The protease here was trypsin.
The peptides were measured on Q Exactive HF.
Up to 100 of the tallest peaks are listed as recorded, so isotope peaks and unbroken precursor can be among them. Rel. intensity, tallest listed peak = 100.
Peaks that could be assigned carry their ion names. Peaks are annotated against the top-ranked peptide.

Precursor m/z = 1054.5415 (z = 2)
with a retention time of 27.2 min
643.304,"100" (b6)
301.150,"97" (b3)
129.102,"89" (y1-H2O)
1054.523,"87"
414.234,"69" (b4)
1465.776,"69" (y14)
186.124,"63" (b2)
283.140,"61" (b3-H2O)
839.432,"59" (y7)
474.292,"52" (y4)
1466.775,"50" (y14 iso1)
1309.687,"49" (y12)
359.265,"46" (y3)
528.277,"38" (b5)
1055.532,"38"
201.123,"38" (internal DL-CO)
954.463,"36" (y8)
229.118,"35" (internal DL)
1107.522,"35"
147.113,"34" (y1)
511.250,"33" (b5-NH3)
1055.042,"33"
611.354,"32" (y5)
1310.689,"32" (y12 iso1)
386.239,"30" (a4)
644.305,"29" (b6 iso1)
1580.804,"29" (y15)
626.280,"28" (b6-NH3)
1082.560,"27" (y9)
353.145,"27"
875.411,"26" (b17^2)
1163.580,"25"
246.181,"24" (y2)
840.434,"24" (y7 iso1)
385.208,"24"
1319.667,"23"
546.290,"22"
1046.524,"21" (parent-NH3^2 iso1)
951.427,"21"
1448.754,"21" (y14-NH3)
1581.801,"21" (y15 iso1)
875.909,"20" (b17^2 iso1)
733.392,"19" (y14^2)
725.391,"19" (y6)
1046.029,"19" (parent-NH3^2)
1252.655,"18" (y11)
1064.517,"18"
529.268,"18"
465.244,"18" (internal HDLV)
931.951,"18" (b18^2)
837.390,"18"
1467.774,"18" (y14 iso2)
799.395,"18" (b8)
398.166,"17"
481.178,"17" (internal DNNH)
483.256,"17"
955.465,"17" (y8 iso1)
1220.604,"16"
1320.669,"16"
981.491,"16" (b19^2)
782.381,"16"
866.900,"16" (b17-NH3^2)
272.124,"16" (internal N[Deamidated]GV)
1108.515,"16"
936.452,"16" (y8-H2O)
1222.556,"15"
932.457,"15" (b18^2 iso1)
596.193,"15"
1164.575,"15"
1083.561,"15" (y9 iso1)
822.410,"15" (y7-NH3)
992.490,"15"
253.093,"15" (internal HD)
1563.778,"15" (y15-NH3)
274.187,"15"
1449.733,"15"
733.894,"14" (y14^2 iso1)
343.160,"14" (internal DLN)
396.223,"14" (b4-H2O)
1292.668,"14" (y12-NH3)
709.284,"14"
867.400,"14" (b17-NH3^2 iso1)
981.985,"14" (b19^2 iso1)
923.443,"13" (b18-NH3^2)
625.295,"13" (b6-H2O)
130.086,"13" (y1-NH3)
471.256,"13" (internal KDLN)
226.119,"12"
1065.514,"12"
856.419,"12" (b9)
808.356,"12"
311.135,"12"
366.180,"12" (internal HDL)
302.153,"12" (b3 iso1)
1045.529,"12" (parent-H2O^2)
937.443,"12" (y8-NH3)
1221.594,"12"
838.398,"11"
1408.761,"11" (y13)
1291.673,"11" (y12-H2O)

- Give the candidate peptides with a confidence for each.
  GKDLNN[Deamidated]GVGGLKDNNHDLVK
Reliability: 99%

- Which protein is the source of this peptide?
  Outer membrane porin F (A0A1J0CL75, Proteus mirabilis), residues 307 to 326 (not unique: other genes encoding it, 2).

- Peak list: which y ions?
  y1, y2, y3, y4, y5, y6, y7, y8, y9, y11, y12, y13, y14 and y15.

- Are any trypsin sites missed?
  Missed after K2 and K12; count 2.

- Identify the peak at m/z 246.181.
  For m/z 246.181, the assignment is y2: the last 2 residues (VK), charge 1+.